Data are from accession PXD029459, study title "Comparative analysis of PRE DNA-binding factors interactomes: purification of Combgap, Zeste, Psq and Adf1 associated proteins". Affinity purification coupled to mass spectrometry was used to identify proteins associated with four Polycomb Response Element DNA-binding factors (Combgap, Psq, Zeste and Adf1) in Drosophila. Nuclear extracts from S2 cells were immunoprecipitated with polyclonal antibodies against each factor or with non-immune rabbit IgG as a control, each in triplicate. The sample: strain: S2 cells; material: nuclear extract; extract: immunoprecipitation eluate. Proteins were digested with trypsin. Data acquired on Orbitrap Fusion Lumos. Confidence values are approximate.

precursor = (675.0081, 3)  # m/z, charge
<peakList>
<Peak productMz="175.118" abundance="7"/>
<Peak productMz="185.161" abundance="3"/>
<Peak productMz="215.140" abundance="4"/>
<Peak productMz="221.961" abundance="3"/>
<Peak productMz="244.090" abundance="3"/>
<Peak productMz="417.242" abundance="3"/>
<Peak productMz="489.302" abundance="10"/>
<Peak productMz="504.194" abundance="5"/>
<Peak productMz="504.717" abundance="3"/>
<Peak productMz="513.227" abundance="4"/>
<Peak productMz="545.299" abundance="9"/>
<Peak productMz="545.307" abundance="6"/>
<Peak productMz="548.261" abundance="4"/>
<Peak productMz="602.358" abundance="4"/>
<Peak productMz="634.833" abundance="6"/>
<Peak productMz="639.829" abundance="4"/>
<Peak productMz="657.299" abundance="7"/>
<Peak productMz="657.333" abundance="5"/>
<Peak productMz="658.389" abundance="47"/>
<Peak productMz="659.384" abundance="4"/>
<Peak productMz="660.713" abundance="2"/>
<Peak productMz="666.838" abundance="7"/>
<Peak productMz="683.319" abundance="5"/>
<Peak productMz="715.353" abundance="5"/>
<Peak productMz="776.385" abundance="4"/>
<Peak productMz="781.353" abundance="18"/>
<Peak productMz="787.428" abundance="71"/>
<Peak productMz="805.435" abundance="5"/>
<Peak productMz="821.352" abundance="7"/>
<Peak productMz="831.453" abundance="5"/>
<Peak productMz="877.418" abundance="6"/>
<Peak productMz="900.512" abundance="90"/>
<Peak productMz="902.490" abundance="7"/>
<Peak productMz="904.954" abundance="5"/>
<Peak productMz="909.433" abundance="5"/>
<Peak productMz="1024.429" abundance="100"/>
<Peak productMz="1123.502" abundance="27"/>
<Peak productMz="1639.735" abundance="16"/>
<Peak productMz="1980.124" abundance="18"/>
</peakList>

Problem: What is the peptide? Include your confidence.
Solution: LQHDSAEQDVLELQELR
Assignment confidence: confident

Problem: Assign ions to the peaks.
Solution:
m/z 1024.429: b9
m/z 900.512: y7
m/z 787.428: y6
m/z 658.389: y5
m/z 1123.502: b10
m/z 781.353: b7
m/z 175.118: y1
m/z 545.307: y4
m/z 683.319: b12++
m/z 417.242: y3

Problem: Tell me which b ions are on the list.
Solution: b7, b9, b10 and b12.